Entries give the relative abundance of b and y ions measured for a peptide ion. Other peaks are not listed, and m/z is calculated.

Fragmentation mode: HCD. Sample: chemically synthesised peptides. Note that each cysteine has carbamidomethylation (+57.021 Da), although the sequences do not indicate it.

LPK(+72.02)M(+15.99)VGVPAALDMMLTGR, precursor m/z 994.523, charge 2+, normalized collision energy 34
175.12 ... 2793 = y1 | 211.14 ... 1259 = b2 | 411.26 ... 1935 = b3 | 446.27 ... 605 = y4 | 558.30 ... 1015 = b4 | 708.35 ... 1973 = y6 |
813.45 ... 458 = b7 | 823.38 ... 659 = y7 | 1007.50 ... 458 = y9 | 1078.54 ... 593 = y10 | 1175.59 ... 10000 = y11 | 1274.66 ... 976 = y12 |
1331.68 ... 2795 = y13 | 1430.75 ... 1436 = y14 | 1577.78 ... 511 = y15

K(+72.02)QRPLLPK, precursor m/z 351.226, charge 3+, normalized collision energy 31
147.11 ... 7295 = y1 | 165.09 ... 126 = b2++ | 243.15 ... 4421 = b3++ | 244.17 ... 10000 = y2 | 284.20 ... 1637 = y5++ | 291.67 ... 502 = b4++ |
329.18 ... 523 = b2 | 348.21 ... 1776 = b5++ | 357.25 ... 1295 = y3 | 362.25 ... 2874 = y6++ | 404.76 ... 856 = b6++ | 426.28 ... 4446 = y7++ |
453.28 ... 356 = b7++ | 470.33 ... 378 = y4 | 485.28 ... 1265 = b3 | 567.39 ... 474 = y5 | 695.42 ... 2593 = b5 | 808.50 ... 2289 = b6

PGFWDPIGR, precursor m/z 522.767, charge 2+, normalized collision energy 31
155.08 ... 5444 = b2 | 175.12 ... 1355 = y1 | 232.14 ... 380 = y2 | 302.15 ... 3062 = b3 | 345.22 ... 220 = y3 | 442.28 ... 10000 = y4 |
488.23 ... 602 = b4 | 557.30 ... 1876 = y5 | 603.26 ... 1239 = b5 | 743.38 ... 3870 = y6 | 890.45 ... 1697 = y7 | 947.47 ... 4133 = y8

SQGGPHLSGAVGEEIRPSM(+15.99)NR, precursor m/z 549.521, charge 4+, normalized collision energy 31
175.12 ... 2343 = y1 | 216.10 ... 3135 = b2 | 273.12 ... 162 = b3 | 297.16 ... 127 = y7+++ | 388.70 ... 424 = y6++ | 445.24 ... 1287 = y7++ |
509.76 ... 592 = y8++ | 544.61 ... 324 = y15+++ | 564.25 ... 1919 = b6 | 574.28 ... 308 = y9++ | 587.30 ... 277 = b18+++ | 590.30 ... 1340 = y16+++ |
602.79 ... 1403 = y10++ | 620.28 ... 124 = y5 | 652.32 ... 1376 = y11++ | 653.80 ... 677 = b14++ | 660.66 ... 10000 = y19+++ | 677.34 ... 939 = b7 |
687.84 ... 913 = y12++ | 703.35 ... 670 = y20+++ | 716.35 ... 1078 = y13++ | 759.87 ... 3279 = y14++ | 816.41 ... 1212 = y15++ | 884.94 ... 707 = y16++ |
892.43 ... 984 = b10 | 991.50 ... 374 = b11

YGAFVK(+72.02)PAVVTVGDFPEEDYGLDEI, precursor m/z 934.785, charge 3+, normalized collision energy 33
132.10 ... 2717 = y1 | 221.09 ... 2449 = b2 | 261.14 ... 1183 = y2 | 292.13 ... 2925 = b3 | 376.17 ... 698 = y3 | 439.20 ... 2184 = b4 |
453.74 ... 1241 = b8++ | 503.27 ... 1406 = b9++ | 538.27 ... 4219 = b5 | 603.33 ... 518 = b11++ | 709.34 ... 922 = y6 | 738.38 ... 10000 = b6 |
906.47 ... 4556 = b8 | 1005.54 ... 6279 = b9 | 1104.61 ... 2393 = b10 | 1179.51 ... 2064 = y10 | 1205.66 ... 748 = b11

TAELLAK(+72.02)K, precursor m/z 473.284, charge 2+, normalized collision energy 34
147.11 ... 7842 = y1 | 173.09 ... 10000 = b2 | 266.18 ... 331 = y4++ | 302.13 ... 3325 = b3 | 347.23 ... 7959 = y2 | 415.22 ... 420 = b4 |
418.27 ... 7334 = y3 | 531.35 ... 5356 = y4 | 644.43 ... 3989 = y5 | 773.48 ... 4810 = y6 | 844.51 ... 934 = y7

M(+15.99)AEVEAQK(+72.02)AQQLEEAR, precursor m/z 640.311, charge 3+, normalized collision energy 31
175.12 ... 9526 = y1 | 219.08 ... 4817 = b2 | 246.16 ... 10000 = y2 | 309.17 ... 188 = y5++ | 348.12 ... 3506 = b3 | 375.20 ... 4695 = y3 |
437.22 ... 2126 = y7++ | 447.19 ... 2747 = b4 | 488.23 ... 2920 = b8++ | 504.24 ... 7729 = y4 | 576.23 ... 2854 = b5 | 587.77 ... 443 = b10++ |
617.33 ... 6074 = y5 | 647.27 ... 4302 = b6 | 672.35 ... 850 = y11++ | 745.38 ... 5923 = y6 | 775.33 ... 3391 = b7 | 837.39 ... 2837 = b14++ |
873.44 ... 7388 = y7 | 886.44 ... 525 = y15++ | 944.48 ... 3391 = y8 | 975.45 ... 911 = b8 | 1144.60 ... 1882 = y9 | 1174.54 ... 270 = b10 |
1272.65 ... 214 = y10 | 1302.60 ... 173 = b11

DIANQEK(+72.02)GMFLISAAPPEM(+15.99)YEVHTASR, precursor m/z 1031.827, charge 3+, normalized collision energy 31
175.12 ... 1631 = y1 | 229.12 ... 2703 = b2 | 300.16 ... 366 = b3 | 333.19 ... 399 = y3 | 414.20 ... 1292 = b4 | 481.74 ... 134 = y8++ |
542.26 ... 1005 = b5 | 555.26 ... 574 = y9++ | 571.29 ... 1967 = y5 | 603.78 ... 368 = b10++ | 619.78 ... 136 = y10++ | 660.32 ... 543 = b11++ |
668.30 ... 252 = y11++ | 716.83 ... 10000 = y12++ | 752.35 ... 705 = y13++ | 760.38 ... 426 = b13++ | 799.41 ... 711 = y7 | 831.38 ... 1242 = y15++ |
871.42 ... 855 = b7 | 928.47 ... 402 = b17++ | 962.47 ... 233 = y8 | 992.99 ... 271 = b18++ | 1018.00 ... 312 = y18++ | 1059.48 ... 809 = b9 |
1066.51 ... 153 = b19++ | 1109.50 ... 461 = y9 | 1112.03 ... 145 = y20++ | 1206.55 ... 170 = b10 | 1212.09 ... 270 = y21++ | 1238.55 ... 619 = y10 |
1319.63 ... 94 = b11 | 1335.60 ... 1014 = y11 | 1340.64 ... 285 = y23++ | 1397.66 ... 271 = y24++ | 1432.65 ... 2976 = y12 | 1503.69 ... 313 = y13 |
1574.73 ... 161 = y14 | 1661.82 ... 399 = b15

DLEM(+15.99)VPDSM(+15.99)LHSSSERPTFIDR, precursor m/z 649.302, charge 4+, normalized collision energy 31
175.12 ... 5542 = y1 | 229.12 ... 4055 = b2 | 358.16 ... 2649 = b3 | 374.70 ... 151 = y6++ | 403.23 ... 472 = y3 | 452.75 ... 345 = y7++ |
477.90 ... 598 = y12+++ | 505.20 ... 1320 = b4 | 550.30 ... 500 = y4 | 593.62 ... 685 = y15+++ | 604.26 ... 448 = b5 | 604.31 ... 1162 = y10++ |
616.27 ... 176 = b16+++ | 647.82 ... 1231 = y11++ | 651.35 ... 191 = y5 | 664.31 ... 10000 = y17+++ | 694.30 ... 1565 = b12++ | 697.34 ... 1763 = y18+++ |
701.32 ... 63 = b6 | 716.35 ... 1292 = y12++ | 746.35 ... 73 = y19+++ | 748.40 ... 507 = y6 | 772.89 ... 814 = y13++ | 789.36 ... 65 = y20+++ |
807.36 ... 85 = b21+++ | 816.34 ... 75 = b7 | 846.41 ... 326 = y14++ | 889.93 ... 2054 = y15++ | 947.44 ... 201 = y16++ | 972.43 ... 1914 = b17++ |
995.97 ... 2876 = y17++ | 1183.54 ... 263 = y20++

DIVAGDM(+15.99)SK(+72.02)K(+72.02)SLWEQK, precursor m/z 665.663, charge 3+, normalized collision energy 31
138.09 ... 71 = y2++ | 147.11 ... 3372 = y1 | 229.12 ... 10000 = b2 | 275.17 ... 2462 = y2 | 328.19 ... 2397 = b3 | 399.22 ... 521 = b4 |
404.21 ... 1990 = y3 | 456.25 ... 688 = b5 | 495.77 ... 200 = y7++ | 571.27 ... 188 = b6 | 590.29 ... 3828 = y4 | 595.82 ... 46 = y8++ |
603.29 ... 147 = b10++ | 639.34 ... 149 = y9++ | 703.38 ... 1346 = y5 | 712.86 ... 141 = y10++ | 718.31 ... 238 = b7 | 770.37 ... 196 = y11++ |
790.41 ... 4290 = y6 | 796.39 ... 290 = b13++ | 798.88 ... 77 = y12++ | 834.40 ... 195 = y13++ | 883.94 ... 83 = y14++ | 924.94 ... 154 = b15++ |
940.48 ... 242 = y15++ | 990.53 ... 2952 = y7 | 1005.46 ... 76 = b9 | 1190.64 ... 495 = y8 | 1205.57 ... 28 = b10 | 1277.67 ... 764 = y9 |
1292.60 ... 19 = b11 | 1405.69 ... 13 = b12 | 1424.71 ... 32 = y10 | 1596.76 ... 13 = y12 | 1667.79 ... 50 = y13

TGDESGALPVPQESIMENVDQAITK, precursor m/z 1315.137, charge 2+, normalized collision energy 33
147.11 ... 2239 = y1 | 274.10 ... 2708 = b3 | 403.15 ... 1870 = b4 | 618.24 ... 4272 = b7 | 675.37 ... 2312 = y6 | 731.32 ... 4480 = b8 |
828.37 ... 1719 = b9 | 851.92 ... 1932 = y15++ | 888.48 ... 2893 = y8 | 927.44 ... 2273 = b10 | 1017.52 ... 2338 = y9 | 1148.56 ... 3401 = y10 |
1261.65 ... 2133 = y11 | 1702.83 ... 10000 = y15 | 1898.95 ... 5498 = y17

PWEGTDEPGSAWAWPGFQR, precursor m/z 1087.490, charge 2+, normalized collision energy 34
175.12 ... 7207 = y1 | 284.14 ... 6167 = b2 | 413.18 ... 1855 = b3 | 604.32 ... 10000 = y5 | 686.28 ... 1663 = b6 | 790.40 ... 2908 = y6 |
861.44 ... 1360 = y7 | 1047.52 ... 2255 = y8 | 1118.55 ... 1326 = y9 | 1359.66 ... 8018 = y12 | 1488.70 ... 2166 = y13 | 1603.73 ... 1512 = y14 |
1761.80 ... 1628 = y16

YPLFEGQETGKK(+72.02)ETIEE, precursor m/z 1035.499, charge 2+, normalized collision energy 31
148.06 ... 674 = y1 | 261.12 ... 5483 = b2 | 374.21 ... 7778 = b3 | 390.19 ... 3765 = y3 | 491.23 ... 2827 = y4 | 521.28 ... 10000 = b4 |
650.32 ... 2656 = b5 | 707.34 ... 3567 = b6 | 790.39 ... 3721 = b13++ | 820.39 ... 4319 = y6 | 835.40 ... 7510 = b7 | 840.91 ... 1036 = b14++ |
953.97 ... 6079 = y16++ | 961.97 ... 4814 = b16++ | 964.44 ... 1278 = b8 | 1005.51 ... 3909 = y8 | 1065.49 ... 1741 = b9 | 1235.60 ... 931 = y10 |
1250.61 ... 2390 = b11 | 1363.66 ... 891 = y11 | 1420.68 ... 2615 = y12 | 1450.72 ... 356 = b12 | 1549.72 ... 3125 = y13 | 1680.81 ... 639 = b14 |
1696.79 ... 370 = y14

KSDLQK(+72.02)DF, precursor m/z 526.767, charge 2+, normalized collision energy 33
166.09 ... 10000 = y1 | 216.13 ... 1234 = b2 | 281.11 ... 5029 = y2 | 331.16 ... 1930 = b3 | 386.71 ... 1420 = b6++ | 444.25 ... 2346 = b4 |
481.23 ... 1881 = y3 | 572.30 ... 6245 = b5 | 609.29 ... 495 = y4 | 772.42 ... 3406 = b6 | 887.45 ... 8281 = b7